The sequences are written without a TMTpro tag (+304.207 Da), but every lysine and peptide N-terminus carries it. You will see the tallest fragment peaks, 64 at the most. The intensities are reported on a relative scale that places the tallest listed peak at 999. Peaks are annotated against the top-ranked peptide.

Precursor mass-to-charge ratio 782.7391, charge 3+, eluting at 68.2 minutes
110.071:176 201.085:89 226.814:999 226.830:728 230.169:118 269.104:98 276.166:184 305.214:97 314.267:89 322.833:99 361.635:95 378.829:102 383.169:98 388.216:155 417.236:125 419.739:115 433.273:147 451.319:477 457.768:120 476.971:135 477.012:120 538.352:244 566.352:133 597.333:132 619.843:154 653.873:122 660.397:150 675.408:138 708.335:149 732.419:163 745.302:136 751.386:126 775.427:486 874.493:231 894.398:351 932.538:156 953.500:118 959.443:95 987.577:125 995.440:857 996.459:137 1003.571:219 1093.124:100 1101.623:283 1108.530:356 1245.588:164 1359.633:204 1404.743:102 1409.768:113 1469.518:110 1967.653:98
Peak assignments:
y2: 276.166
y6: 708.335
y8: 894.398
y9: 995.440
y10: 1108.530
y11: 1245.588
y12: 1359.633
b1: 433.273
b3: 660.397
b4: 775.427
b5: 874.493
b6: 987.577
b7: 1101.623
b8++: 619.843
H immonium: 110.071
cleaved tag: 305.214
Best match: QQVDVINHLTGEAMTETR (confidence 99%)
Modified residues: only the fixed ones; Theoretical neutral mass: 2345.1970 Da; Precursor mass error: -0.7 ppm; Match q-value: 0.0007; Precursor neutral mass: 2345.195 Da; Stretches of unproven order: Q2-V3, G11-E12, A13-E16, T17-R18
Probably co-isolated: AAGLDTVAYEVDYHSK [z=3] - y1 451.319, y2 538.352, y3 675.408, b5 732.419, b7 932.538, y5 953.500, b8 1003.571

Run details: Cleavage enzyme: trypsin. These spectra were measured on Orbitrap Fusion Lumos.